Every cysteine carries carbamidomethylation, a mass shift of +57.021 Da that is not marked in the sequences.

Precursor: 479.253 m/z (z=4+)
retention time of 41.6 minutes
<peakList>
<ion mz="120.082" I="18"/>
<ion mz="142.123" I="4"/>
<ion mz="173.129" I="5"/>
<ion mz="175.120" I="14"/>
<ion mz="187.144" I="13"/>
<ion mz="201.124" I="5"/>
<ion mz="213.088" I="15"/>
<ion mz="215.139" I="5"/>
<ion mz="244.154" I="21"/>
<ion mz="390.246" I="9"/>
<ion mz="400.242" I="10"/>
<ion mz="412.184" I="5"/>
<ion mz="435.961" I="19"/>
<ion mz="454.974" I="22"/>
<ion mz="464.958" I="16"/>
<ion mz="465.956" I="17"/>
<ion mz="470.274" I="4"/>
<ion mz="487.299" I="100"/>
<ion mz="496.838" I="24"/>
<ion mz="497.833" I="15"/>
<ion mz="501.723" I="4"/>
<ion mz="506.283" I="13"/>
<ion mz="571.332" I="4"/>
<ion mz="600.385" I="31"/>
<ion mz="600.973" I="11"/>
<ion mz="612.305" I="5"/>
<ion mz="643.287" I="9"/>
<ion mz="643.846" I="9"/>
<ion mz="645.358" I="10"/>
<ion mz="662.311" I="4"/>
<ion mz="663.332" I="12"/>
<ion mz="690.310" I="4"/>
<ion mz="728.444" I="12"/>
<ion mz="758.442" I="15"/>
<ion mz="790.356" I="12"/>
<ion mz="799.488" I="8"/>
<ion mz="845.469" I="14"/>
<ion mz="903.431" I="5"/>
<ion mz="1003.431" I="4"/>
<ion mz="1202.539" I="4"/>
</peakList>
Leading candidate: LTEFHGAFPDAQLPSKR 0.99
Intensity explained: 57%; Cleavages seen: 10 of 16; Source protein: Sorting nexin-14 (SNX14, Q9Y5W7); Protein positions: 627-643; Taxon: Homo sapiens; Neutral mass: 1912.983 Da; Residues the ladder does not order: E3-H5, G6-F8, P9-D10, S15-K16
Peak annotations: 175.120 y1, 390.246 y3, 487.299 y4, 244.154 y4²⁺, 600.385 y5, 728.444 y6, 799.488 y7, 400.242 y7²⁺, 506.283 y9²⁺, 643.846 y12²⁺, 600.973 y16³⁺, 215.139 b2, 903.431 b8, 470.274 y4-NH3, 187.144 a2, 213.088 int. PD, 412.184 int. PDAQ, 120.082 F immonium

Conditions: Source organism: Homo sapiens. Proteins were proteolysed with trypsin. Fragmentation type: HCD.